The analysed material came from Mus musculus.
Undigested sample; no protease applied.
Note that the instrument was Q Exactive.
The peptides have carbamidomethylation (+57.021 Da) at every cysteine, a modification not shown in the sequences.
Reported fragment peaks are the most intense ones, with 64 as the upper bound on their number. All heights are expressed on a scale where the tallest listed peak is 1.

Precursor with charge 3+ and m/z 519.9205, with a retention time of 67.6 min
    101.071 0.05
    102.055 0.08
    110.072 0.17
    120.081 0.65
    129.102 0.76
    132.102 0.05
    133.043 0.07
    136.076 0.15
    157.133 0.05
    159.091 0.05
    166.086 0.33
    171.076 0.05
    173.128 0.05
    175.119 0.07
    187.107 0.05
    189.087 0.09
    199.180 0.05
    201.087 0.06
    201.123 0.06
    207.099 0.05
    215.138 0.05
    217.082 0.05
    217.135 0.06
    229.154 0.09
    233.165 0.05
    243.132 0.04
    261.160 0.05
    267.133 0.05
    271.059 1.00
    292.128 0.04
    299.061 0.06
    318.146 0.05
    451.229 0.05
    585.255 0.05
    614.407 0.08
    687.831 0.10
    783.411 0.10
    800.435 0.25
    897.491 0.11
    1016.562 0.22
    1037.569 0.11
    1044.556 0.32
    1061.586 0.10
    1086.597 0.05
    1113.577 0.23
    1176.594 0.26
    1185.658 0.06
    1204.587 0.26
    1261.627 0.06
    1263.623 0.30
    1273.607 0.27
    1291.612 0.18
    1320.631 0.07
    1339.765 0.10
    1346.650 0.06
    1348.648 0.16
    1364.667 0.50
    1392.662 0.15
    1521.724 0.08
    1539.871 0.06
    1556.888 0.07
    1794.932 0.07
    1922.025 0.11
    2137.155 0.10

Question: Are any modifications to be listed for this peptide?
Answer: The answer is no.

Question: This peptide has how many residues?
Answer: It contains 13 residues.

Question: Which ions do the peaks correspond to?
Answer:
120.08 → imm F
133.04 → imm C(cam)
166.09 → y1
267.13 → y2
687.83 → b12-H2O²⁺
783.41 → b7-NH3
800.44 → b7
897.49 → b8
1016.56 → a9
1044.56 → b9
1176.59 → a10
1204.59 → b10
1263.62 → a11
1273.61 → b11-H2O
1291.61 → b11
1364.67 → a12
1392.66 → b12

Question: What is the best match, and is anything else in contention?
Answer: ATRDRTVPFCSTF, high

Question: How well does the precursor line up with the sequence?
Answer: m/z (calc) = 519.9208; error = -0.6 ppm.

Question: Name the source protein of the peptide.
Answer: Transketolase (Tkt, P40142), residues 377 to 389.

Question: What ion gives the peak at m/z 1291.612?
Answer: At m/z 1291.612 the ion is b11, which denotes the first 11 residues (ATRDRTVPFCS), charge 1+.

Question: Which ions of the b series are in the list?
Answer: b7, b8, b9, b10, b11 and b12.